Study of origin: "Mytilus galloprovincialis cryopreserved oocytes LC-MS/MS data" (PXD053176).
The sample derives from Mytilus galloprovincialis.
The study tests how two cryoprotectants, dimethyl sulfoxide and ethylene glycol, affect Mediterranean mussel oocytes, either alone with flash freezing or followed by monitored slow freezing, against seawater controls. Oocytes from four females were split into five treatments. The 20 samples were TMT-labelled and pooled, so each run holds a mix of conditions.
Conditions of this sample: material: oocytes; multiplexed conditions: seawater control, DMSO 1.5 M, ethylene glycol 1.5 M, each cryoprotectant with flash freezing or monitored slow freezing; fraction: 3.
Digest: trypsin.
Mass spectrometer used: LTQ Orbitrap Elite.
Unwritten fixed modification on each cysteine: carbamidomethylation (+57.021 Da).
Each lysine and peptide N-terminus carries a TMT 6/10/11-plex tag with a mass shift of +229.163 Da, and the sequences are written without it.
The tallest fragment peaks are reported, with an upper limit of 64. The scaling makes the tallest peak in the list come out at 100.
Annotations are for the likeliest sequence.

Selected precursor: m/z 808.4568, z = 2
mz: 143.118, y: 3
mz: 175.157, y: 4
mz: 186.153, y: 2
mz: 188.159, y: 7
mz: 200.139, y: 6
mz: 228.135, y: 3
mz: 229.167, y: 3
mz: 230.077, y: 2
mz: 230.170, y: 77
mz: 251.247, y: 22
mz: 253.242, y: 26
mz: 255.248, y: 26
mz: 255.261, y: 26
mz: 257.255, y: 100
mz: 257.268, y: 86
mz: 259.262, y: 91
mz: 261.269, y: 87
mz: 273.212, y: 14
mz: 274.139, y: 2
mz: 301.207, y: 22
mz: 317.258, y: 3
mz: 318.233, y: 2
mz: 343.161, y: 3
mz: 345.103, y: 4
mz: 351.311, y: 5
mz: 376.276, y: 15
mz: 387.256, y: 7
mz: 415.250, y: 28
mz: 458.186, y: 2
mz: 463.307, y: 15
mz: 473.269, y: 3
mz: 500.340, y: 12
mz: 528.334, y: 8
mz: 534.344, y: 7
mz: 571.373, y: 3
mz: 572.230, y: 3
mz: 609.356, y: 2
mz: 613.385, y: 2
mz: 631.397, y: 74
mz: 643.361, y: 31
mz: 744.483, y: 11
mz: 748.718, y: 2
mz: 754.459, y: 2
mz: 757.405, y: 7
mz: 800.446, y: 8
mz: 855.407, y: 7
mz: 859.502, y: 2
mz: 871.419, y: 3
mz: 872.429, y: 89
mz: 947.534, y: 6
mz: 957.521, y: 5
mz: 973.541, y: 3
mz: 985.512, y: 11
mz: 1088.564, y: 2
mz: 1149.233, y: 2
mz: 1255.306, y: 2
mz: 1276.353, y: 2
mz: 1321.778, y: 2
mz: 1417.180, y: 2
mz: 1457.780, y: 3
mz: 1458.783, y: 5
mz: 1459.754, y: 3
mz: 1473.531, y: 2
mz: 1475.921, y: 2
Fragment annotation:
  376.28 y1
  463.31 y2
  534.34 y3
  631.40 y4
  744.48 y5
  859.50 y6
  973.54 y7
  301.21 b1
  415.25 b2
  528.33 b3
  643.36 b4
  757.41 b5
  872.43 b6
  985.51 b7
  613.39 y4-H2O
  855.41 b6-NH3
  273.21 a1
  387.26 a2
  500.34 a3
  957.52 a7
  343.16 internal-NID
  345.10 internal-DND
  458.19 internal-IDND
  230.17 intact tag
Ranking:
#1 ANIDNDIPASK 99%
Mods: only the fixed ones | Bonds covered: 10 of 10 | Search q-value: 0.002 | Protein's organism: Mytilus galloprovincialis | Neutral mass: 1614.899 Da | Order not fixed by the main ion series: none